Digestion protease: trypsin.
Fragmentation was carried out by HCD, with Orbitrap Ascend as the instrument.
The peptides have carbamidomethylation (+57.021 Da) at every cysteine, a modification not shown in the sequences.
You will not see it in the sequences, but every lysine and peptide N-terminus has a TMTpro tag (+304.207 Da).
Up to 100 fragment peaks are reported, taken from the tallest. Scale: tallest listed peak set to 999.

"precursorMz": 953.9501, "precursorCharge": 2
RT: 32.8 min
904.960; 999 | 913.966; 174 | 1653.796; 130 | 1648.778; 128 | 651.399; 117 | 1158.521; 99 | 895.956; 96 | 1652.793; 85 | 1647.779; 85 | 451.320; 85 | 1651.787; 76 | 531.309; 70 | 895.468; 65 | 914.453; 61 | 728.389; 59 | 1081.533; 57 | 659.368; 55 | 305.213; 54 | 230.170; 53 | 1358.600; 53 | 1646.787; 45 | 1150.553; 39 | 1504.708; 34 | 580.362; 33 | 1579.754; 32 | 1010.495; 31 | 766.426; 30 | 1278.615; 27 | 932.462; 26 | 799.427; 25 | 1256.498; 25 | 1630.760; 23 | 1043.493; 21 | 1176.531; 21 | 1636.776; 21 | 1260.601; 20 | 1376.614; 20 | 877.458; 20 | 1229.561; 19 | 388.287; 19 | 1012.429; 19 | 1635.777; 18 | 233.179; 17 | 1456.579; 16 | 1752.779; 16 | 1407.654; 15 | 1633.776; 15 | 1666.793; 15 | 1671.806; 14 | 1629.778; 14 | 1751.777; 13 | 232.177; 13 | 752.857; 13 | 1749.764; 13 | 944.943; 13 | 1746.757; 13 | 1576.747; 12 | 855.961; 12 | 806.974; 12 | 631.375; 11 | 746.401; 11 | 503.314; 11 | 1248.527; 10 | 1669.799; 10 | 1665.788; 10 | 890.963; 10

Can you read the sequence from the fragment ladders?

The precursor at m/z 953.9501 with charge 2+ has a neutral mass of 1905.886 Da.

In the y series, reading runs from the C-terminus and begins at water plus a proton (19.018):
y1 451.320: +432.302 = K(+304.21)
y2 580.362: +129.042 = E
y3 651.399: +71.037 = A
y4 766.426: +115.027 = D
y5 895.468: +129.042 = E
y6 1010.495: +115.027 = D
y7 1081.533: +71.038 = A
y8 1248.527: +166.994 = S(+79.97)
Step from the last y ion to MH+: 658.37 = a gap of unknown composition

Start at 1.007 (a proton) and follow the b series from the N-terminus:
b2 531.309: +530.302 = a gap that may be E + P, after taking off the terminal +304.21 (this step gives no order)
b3 659.368: +128.059 = Q
b ion 1012.429: +353.061 = a gap of unknown composition
b ion 1256.498: +244.069 = a gap that may be D + E, or M(+15.99) + P (this step gives no order)
b ion 1456.579: +200.081 = a gap that may be A + E (this step gives no order)
Last b ion to MH+ minus water: 432.30 = K(+304.21)

Sequence with mass gaps: [530.302 Da]QS[+79.9663]ADEDAEK.

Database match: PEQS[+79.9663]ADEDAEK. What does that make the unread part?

530.302 = [+304.2071]-PE (calculated 530.303)
Its calculated mass is 1905.885 Da, and the precursor gives 1905.886.

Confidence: secure
Fragment assignments:
- 451.320: y1
- 580.362: y2
- 651.399: y3
- 766.426: y4
- 895.468: y5
- 1010.495: y6
- 1081.533: y7
- 1248.527: y8
- 531.309: b2
- 659.368: b3
- 1012.429: b6
- 1256.498: b8
- 1456.579: b10
- 877.458: y5-18
- 1150.553: y8-98
- 1278.615: y9-98
- 1407.654: y10-98
- 728.389: b4-98
- 799.427: b5-98
- 914.453: b6-98
- 1043.493: b7-98
- 1158.521: b8-98
- 1229.561: b9-98
- 1358.600: b10-98
- 503.314: a2
- 631.375: a3
- 904.960: parent-98(2+)
- 944.943: parent-18(2+)
- 305.213: whole tag